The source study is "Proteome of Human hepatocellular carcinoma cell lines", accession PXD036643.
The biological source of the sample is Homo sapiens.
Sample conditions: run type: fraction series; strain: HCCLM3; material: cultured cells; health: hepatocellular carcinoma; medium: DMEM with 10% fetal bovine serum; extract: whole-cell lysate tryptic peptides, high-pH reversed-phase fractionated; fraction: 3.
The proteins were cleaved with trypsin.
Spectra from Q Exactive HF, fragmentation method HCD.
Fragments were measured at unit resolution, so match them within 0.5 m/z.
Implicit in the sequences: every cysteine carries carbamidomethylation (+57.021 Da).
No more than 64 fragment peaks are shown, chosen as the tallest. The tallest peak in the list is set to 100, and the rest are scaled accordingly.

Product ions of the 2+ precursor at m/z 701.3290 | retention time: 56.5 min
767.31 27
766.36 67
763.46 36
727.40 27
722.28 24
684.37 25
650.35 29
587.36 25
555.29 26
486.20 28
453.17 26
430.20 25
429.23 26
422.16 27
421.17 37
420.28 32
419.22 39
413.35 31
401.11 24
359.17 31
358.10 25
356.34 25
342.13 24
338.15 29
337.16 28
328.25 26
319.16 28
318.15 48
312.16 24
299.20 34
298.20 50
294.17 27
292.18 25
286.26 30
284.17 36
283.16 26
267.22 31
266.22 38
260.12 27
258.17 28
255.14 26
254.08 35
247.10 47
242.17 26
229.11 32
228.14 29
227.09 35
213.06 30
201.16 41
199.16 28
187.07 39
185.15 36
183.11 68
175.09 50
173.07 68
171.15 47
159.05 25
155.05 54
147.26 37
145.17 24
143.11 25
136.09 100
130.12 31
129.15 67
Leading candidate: STDDGYIDLQFK
Confidence: high
Calculated mass: 1400.6460 Da | Precursor mass error: -1.8 ppm | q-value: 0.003 | Neutral mass: 1400.643 Da | Cleavage: one end was not made by the enzyme
Fragment ions:
767.31 27 n/a
766.36 67 n/a
763.46 36 y6
727.40 27 n/a
722.28 24 n/a
684.37 25 n/a
650.35 29 y5
587.36 25 n/a
555.29 26 n/a
486.20 28 n/a
453.17 26 n/a
430.20 25 n/a
429.23 26 n/a
422.16 27 n/a
421.17 37 n/a
420.28 32 n/a
419.22 39 b4
413.35 31 n/a
401.11 24 b4-H2O
359.17 31 n/a
358.10 25 n/a
356.34 25 n/a
342.13 24 n/a
338.15 29 n/a
337.16 28 n/a
328.25 26 n/a
319.16 28 n/a
318.15 48 n/a
312.16 24 n/a
299.20 34 n/a
298.20 50 n/a
294.17 27 y2
292.18 25 n/a
286.26 30 b3-H2O
284.17 36 n/a
283.16 26 n/a
267.22 31 n/a
266.22 38 n/a
260.12 27 n/a
258.17 28 n/a
255.14 26 n/a
254.08 35 n/a
247.10 47 n/a
242.17 26 n/a
229.11 32 n/a
228.14 29 n/a
227.09 35 n/a
213.06 30 n/a
201.16 41 n/a
199.16 28 n/a
187.07 39 n/a
185.15 36 n/a
183.11 68 n/a
175.09 50 n/a
173.07 68 n/a
171.15 47 b2-H2O
159.05 25 n/a
155.05 54 n/a
147.26 37 y1
145.17 24 n/a
143.11 25 n/a
136.09 100 imm(Y)
130.12 31 n/a
129.15 67 y1-H2O